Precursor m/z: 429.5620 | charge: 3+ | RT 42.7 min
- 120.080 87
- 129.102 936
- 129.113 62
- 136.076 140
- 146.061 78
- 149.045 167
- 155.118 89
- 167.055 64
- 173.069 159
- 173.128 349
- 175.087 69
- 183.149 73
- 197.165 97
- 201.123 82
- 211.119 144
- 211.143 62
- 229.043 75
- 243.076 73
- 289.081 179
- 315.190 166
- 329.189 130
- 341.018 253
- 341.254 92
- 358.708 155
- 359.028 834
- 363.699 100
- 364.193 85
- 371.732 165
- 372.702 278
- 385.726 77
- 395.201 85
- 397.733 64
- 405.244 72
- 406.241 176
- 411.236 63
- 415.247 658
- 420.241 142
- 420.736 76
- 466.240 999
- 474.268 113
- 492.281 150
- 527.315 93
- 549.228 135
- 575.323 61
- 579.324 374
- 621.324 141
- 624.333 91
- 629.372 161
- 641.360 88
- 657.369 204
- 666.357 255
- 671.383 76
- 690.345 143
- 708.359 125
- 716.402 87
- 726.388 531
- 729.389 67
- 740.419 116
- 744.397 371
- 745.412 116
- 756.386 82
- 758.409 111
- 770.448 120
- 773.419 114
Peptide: KLYSESLARYG (0.99)
Mods: none
Molecular formula: C58H91N15O18
Precursor mass error: -1.9 ppm
Measured neutral mass: 1285.664 Da
Residues whose order the peaks leave open: K1-S4, R9-G11
Peaks accounted for: 129.113 (immonium R), 136.076 (immonium Y), 395.201 (y3), 466.240 (y4), 474.268 (b4-H2O), 492.281 (b4), 579.324 (y5), 621.324 (b5), 666.357 (y6), 690.345 (b6-H2O), 708.359 (b6)

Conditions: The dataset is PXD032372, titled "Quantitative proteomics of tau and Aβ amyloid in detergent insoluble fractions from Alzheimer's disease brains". Sample: Homo sapiens. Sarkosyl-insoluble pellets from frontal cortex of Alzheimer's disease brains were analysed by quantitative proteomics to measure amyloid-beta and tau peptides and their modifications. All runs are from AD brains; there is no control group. Recorded for this sample: material: frontal cortex; clinical group: Alzheimer's disease. Enzymatic digestion was performed using Lys-N. Instrument used: Orbitrap Eclipse. Fragmentation used: HCD.